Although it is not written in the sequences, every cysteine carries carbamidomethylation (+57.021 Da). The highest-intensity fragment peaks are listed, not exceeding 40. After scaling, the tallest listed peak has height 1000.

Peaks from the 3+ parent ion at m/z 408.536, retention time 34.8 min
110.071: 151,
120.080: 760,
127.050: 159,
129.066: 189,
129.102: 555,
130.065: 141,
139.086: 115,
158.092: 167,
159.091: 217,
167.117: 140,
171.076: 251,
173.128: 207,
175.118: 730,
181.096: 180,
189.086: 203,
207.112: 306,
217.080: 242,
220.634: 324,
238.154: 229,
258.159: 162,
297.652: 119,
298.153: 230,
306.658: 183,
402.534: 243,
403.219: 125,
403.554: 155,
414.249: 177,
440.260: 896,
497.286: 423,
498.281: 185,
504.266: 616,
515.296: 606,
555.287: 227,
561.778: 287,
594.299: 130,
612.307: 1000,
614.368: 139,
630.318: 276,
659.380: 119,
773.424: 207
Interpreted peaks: 175.118 [y1]; 659.380 [y5]; 773.424 [y6]; 504.266 [y8^2]; 561.778 [y9^2]; 217.080 [b2]; 158.092 [y1-NH3]; 189.086 [a2]; 402.534 [precursor-H2O^3]; 120.080 [F immonium]
ID: TDSFNNELKR
P(correct): 0.99
Also possible: nothing close
Chemical formula: C51H82N16O19; Calculated monoisotopic mass: 1222.5942 Da; Intensity explained: 30%; Bond coverage: 5 of 9; Taxon: Homo sapiens; Neutral mass: 1222.586 Da; Specificity: one end was not made by the enzyme

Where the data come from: This sample is of Homo sapiens origin. Conditions of this sample: strain: Expi293F; material: purified recombinant PBAF complex bound to acetylated nucleosome; treatment: DSS cross-linking with ADP-BeF3. The peptides result from digestion with trypsin. The fragmentation method was HCD, and the measurements were made on Q Exactive.